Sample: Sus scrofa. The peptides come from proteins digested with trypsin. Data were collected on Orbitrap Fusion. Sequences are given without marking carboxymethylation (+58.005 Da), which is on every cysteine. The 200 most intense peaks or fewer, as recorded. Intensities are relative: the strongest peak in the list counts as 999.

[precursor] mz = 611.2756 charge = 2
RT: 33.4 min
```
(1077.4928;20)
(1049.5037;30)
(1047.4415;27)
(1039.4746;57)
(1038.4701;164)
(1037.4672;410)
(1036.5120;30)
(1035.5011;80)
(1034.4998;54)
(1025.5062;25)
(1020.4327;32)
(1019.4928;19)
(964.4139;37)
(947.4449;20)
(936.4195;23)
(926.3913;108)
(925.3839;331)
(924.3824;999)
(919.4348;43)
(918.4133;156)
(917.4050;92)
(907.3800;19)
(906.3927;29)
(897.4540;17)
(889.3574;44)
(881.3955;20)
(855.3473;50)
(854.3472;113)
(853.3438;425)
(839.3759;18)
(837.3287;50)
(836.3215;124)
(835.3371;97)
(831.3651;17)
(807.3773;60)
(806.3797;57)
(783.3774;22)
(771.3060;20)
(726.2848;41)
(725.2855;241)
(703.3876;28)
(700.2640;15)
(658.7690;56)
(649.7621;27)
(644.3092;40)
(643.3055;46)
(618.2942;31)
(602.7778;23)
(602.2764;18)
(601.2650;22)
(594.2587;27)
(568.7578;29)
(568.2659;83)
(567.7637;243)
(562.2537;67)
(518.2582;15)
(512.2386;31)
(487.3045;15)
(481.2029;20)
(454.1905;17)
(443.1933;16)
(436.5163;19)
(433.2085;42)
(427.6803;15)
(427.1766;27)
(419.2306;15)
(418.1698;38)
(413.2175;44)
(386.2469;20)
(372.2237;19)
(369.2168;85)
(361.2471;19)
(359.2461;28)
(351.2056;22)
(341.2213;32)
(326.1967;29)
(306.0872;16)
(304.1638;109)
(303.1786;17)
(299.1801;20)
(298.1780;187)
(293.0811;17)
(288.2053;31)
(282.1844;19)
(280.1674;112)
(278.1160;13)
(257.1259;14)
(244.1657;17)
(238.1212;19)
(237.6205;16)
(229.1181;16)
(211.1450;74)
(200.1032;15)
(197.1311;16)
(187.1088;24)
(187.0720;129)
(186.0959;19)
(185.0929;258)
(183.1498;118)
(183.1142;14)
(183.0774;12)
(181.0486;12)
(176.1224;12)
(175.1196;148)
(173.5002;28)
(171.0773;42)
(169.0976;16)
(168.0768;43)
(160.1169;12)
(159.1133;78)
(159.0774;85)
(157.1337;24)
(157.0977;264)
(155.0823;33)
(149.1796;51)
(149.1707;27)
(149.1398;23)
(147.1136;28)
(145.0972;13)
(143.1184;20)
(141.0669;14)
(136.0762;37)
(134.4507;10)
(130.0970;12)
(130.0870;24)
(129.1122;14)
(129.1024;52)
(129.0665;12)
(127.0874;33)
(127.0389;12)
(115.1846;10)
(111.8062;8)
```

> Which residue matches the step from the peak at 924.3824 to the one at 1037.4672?
The difference is 113.0848, which corresponds to leucine or isoleucine (L/I), residue mass 113.0841.

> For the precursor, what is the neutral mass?
In daltons, 1220.537, from (m/z − 1.00728) × 2.

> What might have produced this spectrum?
SPLAQM(diox)EEER
Probability correct: 90%

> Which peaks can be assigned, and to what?
y7 at 924.3824; y6 at 853.3438; y8 at 1037.4672; y7 isotope at 925.3839; a2 at 157.0977; b2 at 185.0929; y9++ at 567.7637; y5 at 725.2855; b3 at 298.1780; y8 isotope at 1038.4701; y1 at 175.1196; y6-NH3 at 836.3215; internal-PL-CO at 183.1498; y6 isotope at 854.3472; b3-H2O at 280.1674; y2 at 304.1638; y7 2nd isotope at 926.3913; y6-H2O at 835.3371; b4 at 369.2168; y9++ isotope at 568.2659; internal-PL at 211.1450; y4 at 562.2537; y8 2nd isotope at 1039.4746; y6-NH3 isotope at 837.3287; y6 2nd isotope at 855.3473; y3 at 433.2085; y5 isotope at 726.2848; y6-H2O++ at 418.1698; a4 at 341.2213; y8-NH3 at 1020.4327; b9 at 1047.4415; y6++ at 427.1766; precursor-H2O++ isotope at 602.7778; b4-H2O at 351.2056; b3 isotope at 299.1801; b2 isotope at 186.0959; internal-PLA at 282.1844; precursor-H2O++ at 602.2764; internal-M(diox)E at 293.0811; internal-AQ at 200.1032; y6++ isotope at 427.6803; y1 isotope at 176.1224

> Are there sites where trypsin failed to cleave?
No missed sites.